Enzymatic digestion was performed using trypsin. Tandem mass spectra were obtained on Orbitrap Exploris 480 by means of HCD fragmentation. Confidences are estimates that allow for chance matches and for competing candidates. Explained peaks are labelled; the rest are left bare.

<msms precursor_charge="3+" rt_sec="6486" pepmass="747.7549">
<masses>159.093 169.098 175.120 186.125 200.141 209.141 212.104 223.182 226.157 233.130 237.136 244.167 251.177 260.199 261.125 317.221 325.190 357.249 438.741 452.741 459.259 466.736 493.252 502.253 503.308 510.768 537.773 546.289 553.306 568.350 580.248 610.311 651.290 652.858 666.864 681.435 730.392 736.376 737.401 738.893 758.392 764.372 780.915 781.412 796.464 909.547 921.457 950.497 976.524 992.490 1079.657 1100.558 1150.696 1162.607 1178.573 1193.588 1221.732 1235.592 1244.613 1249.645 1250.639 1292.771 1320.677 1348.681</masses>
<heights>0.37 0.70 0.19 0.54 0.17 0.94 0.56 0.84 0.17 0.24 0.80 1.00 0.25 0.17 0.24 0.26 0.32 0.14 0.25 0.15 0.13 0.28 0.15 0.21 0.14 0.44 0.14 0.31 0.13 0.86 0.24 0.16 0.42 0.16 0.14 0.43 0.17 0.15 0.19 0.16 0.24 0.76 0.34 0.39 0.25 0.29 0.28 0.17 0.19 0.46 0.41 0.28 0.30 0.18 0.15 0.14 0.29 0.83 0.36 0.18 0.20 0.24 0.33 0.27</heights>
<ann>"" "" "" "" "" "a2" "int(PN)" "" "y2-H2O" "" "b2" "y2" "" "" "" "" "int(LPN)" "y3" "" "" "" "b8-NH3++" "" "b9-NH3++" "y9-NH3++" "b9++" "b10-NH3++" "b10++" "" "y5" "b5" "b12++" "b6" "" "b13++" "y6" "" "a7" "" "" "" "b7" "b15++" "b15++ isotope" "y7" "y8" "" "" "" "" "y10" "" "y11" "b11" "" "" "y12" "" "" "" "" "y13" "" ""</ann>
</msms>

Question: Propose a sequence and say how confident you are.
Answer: HVNNDALK(cam)AAAGLLDLPNLPK - probable, 90%

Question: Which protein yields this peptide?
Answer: Apolipophorins (A0A8R2AHC4), residues 391 to 411; the same sequence is also encoded elsewhere (other genes: 2).

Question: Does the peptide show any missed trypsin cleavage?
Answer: Missed cleavages: none.

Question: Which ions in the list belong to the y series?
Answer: y2, y3, y5, y6, y7, y8, y10, y11, y12 and y13.